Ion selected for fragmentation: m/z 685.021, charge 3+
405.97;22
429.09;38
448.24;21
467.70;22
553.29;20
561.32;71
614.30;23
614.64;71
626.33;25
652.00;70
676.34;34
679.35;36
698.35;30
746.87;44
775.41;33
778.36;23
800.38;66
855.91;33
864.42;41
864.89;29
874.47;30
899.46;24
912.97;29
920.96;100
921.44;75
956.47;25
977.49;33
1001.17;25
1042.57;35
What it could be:
  VLLQDFTGVPAVVDLAAMR, carrying a calcium ion in place of two protons (+37.947 Da) at an undetermined site [probable, 90%]
Source protein: Aconitate hydratase (acnA, Q1DCK3); Residues: 84-102; Organism: Myxococcus xanthus; Precursor neutral mass: 2052.041 Da
Identified fragments: 448.24 y4, 561.32 y5 +L, 676.34 y6 +D, 775.41 y7 +V, 874.47 y8 +V, 1042.57 y10 +PA, 800.38 y15^2, 864.42 y16^2 +Q, 920.96 y17^2 +L, 614.30 y17^3, 977.49 y18^2 +L, 652.00 y18^3, 855.91 y16-NH3^2, 679.35 p-NH3^3

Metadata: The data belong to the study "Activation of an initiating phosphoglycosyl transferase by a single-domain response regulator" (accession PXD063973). Taxon: Myxococcus xanthus DK 1622. The sample: strain: DK1622 background; material: cells. Cleavage enzyme: trypsin. Which instrument and fragmentation? Orbitrap Exploris 480 and HCD.